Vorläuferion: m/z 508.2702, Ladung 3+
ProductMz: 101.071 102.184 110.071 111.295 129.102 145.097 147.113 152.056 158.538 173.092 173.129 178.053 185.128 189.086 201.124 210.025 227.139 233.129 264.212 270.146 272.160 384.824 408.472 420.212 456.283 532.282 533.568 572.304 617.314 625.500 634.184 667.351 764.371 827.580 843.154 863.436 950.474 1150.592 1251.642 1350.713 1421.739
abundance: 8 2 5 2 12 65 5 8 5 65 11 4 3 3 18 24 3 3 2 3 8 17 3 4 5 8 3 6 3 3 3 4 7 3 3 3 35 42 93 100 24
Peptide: TAVTSLSVDKTSGEK [99%]
Elemental formula: C63H111N17O26
Explained intensity: 81%
Bonds covered: 10 of 14
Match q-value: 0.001
Protein's organism: Escherichia coli
Neutral mass: 1521.789 Da
Peak annotations: 129.102 y1-H2O, 145.097 a2, 147.113 y1, 173.092 b2, 173.129 internal VT-CO, 189.086 internal TS, 201.124 internal VT, 272.160 b3, 420.212 y4, 532.282 y10²⁺, 617.314 y12-H2O²⁺, 667.351 y13-NH3²⁺, 764.371 y7, 863.436 y8, 950.474 y9, 1150.592 y11, 1251.642 y12, 1350.713 y13, 1421.739 y14

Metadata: Source species: Escherichia coli. The protease used was trypsin. Mass spectrometer used: Q Exactive Plus. The peak lists were processed by MaxQuant, which moves fragments of known charge to their 1+ m/z.